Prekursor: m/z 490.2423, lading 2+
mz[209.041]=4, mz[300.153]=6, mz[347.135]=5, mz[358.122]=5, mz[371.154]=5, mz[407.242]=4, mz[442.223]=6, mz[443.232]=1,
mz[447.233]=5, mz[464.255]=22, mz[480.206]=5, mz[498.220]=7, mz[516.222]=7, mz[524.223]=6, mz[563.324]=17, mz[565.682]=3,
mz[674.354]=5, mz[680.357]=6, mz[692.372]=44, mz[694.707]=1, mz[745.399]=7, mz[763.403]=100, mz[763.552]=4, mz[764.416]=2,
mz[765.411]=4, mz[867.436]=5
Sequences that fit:
  SEAEVAAFR (prob. 0.99)
Molecular formula: C42H66N12O15 | Calculated mass: 978.4771 Da | Intensity explained: 77% | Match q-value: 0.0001 | Protein match: RNA helicase (PDIGIT_LOCUS13433, A0A9W4UTW0) | Location: 102-110 | Species: Periconia digitata | Measured neutral mass: 978.470 Da | Order not fixed by the main ion series: S1-E2, A6-R9
Ion assignments:
m/z 763.403: y7
m/z 692.372: y6
m/z 464.255: y4
m/z 563.324: y5
m/z 498.220: b5-H2O
m/z 745.399: y7-H2O
m/z 516.222: b5
m/z 300.153: internal-AEV
m/z 674.354: y6-H2O
m/z 447.233: y4-NH3

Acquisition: The origin of the sample is Periconia digitata. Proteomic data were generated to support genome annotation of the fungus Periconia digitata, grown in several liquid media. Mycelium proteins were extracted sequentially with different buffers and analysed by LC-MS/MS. Conditions of this sample: strain: Y3 (CNCM I-4278); material: mycelium. The peptides come from proteins digested with trypsin. MS used: timsTOF Pro.